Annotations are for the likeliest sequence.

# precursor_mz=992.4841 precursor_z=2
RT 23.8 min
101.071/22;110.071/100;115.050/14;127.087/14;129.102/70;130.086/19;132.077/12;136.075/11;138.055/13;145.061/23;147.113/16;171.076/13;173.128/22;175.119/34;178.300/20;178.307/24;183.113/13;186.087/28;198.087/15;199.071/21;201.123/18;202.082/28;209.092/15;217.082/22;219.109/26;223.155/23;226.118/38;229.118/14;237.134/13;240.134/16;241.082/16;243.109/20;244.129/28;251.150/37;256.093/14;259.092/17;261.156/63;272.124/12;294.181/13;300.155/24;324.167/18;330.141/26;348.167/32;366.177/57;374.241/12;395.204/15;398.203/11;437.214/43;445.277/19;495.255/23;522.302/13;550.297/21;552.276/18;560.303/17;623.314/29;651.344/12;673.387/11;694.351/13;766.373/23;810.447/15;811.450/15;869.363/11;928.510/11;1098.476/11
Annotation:
- 147.113: y1 +K
- 261.156: y2 +N
- 374.241: y3 +I
- 445.277: y4 +A
- 560.303: y5 +D
- 673.387: y6 +L
- 810.447: y7 +H
- 201.123: b2 +LS
- 129.102: y1-H2O
- 130.086: y1-NH3
- 244.129: y2-NH3
- 183.113: b2-H2O
- 240.134: b3-H2O
- 173.128: a2
- 202.082: internal-SGG
- 243.109: internal-GGQ
- 300.155: internal-LDA
- 324.167: internal-SVH
- 330.141: internal-SGGQ
- 366.177: internal-HLD
- 395.204: internal-ASVH
- 437.214: internal-HLDA
- 101.071: Imm-Q
- 110.071: Imm-H
- 811.450: y7 M+1
Sequences that fit: {"LSGGQSEEEASVHLDAINK": "90%"}
Modifications: none | Intensity explained: 49% | Bond coverage: 8 of 18 | Protein match: Fructose-bisphosphate aldolase (O3P69_001660, A0AAW0UZ95) | Taxon: Scylla paramamosain | Observed mass: 1982.954 Da | Peptide ends: one end was not made by the enzyme

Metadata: Organism(s): Scylla paramamosain. For digestion, trypsin was used. Acquired on Orbitrap Fusion Lumos with HCD.